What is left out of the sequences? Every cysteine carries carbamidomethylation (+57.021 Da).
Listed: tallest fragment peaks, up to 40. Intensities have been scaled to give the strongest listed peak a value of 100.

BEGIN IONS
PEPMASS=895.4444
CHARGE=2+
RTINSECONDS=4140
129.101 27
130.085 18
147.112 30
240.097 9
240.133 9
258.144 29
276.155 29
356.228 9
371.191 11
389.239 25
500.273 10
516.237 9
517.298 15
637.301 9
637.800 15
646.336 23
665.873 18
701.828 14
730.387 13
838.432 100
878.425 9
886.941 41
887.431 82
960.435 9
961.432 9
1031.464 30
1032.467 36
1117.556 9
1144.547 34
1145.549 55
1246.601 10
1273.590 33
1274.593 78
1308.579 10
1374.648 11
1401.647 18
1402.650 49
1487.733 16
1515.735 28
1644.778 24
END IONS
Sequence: N[Deamidated]SEELRETAIEQLEK (speculative)
Identified fragments:
y1-H2O 129.10
y1-NH3 130.09
y1 147.11
y2-H2O 258.14
y2 276.16
int(IEQ) 371.19
y3 389.24
y4-NH3 500.27
b9^2 516.24
y4 517.30
b11^2 637.30
y5 646.34
b8 960.44
b8 M+1 961.43
b9 1031.46
b9 M+1 1032.47
b10 1144.55
b11 1273.59
b12 1401.65

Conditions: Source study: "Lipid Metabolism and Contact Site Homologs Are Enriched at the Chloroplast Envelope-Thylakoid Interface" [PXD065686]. Species: Lathyrus oleraceus. The sample: material: chloroplast membrane fraction; extract: sucrose gradient membrane fraction, in-gel tryptic digest. Digested with trypsin. The mass spectrometer was Orbitrap Eclipse.